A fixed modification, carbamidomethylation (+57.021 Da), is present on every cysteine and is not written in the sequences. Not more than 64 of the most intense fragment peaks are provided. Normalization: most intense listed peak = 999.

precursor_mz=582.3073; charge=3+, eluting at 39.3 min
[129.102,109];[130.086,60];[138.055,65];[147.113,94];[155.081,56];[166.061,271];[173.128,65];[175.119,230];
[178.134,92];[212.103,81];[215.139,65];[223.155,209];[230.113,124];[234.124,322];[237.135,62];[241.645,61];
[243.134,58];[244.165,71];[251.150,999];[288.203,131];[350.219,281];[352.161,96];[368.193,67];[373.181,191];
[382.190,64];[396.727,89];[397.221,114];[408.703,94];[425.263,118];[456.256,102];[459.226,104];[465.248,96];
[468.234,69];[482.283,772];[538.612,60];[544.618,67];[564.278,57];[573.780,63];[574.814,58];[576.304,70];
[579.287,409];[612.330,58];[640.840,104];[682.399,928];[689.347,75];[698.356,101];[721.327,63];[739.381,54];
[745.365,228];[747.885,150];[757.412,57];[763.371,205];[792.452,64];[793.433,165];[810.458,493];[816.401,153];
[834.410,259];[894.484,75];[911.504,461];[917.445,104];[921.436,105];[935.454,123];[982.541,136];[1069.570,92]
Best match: LHVDGGPSATQTVGHLR, probability 0.99
Modifications: none
Theoretical neutral mass: 1743.9016 Da
Matched intensity: 82%
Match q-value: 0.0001
Observed mass: 1743.900 Da
Peak assignments:
internal GP: 155.081
y1: 175.119
internal GGP: 212.103
a2: 223.155
internal TQ: 230.113
internal HV: 237.135
y4²⁺: 241.645
b2: 251.150
y2: 288.203
b3: 350.219
internal HVD: 352.161
b8-H2O²⁺: 373.181
b8²⁺: 382.190
y7-H2O²⁺: 396.727
y7-NH3²⁺: 397.221
b9-H2O²⁺: 408.703
y3: 425.263
y8²⁺: 456.256
b10-H2O²⁺: 459.226
b4: 465.248
b10²⁺: 468.234
y4: 482.283
b12-H2O²⁺: 573.780
y11-H2O²⁺: 574.814
p-H2O³⁺: 576.304
b6: 579.287
y12²⁺: 612.330
y13²⁺: 640.840
y6: 682.399
y14-H2O²⁺: 689.347
y14²⁺: 698.356
y15-NH3²⁺: 739.381
b8-H2O: 745.365
y15²⁺: 747.885
b8: 763.371
y7-H2O: 792.452
y7-NH3: 793.433
y7: 810.458
b9: 834.410
y8-NH3: 894.484
y8: 911.504
b10-H2O: 917.445
b10: 935.454
y9: 982.541
y10: 1069.570

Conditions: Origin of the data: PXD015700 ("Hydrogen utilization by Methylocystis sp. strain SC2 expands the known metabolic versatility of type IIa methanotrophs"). Taxonomy: Methylocystis hydrogenophila. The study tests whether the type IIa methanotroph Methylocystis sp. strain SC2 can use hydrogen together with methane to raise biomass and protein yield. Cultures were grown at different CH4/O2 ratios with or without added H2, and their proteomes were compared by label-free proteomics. Sample conditions: strain: SC2; material: cells. Proteins were proteolysed with trypsin. Data acquired on Q Exactive.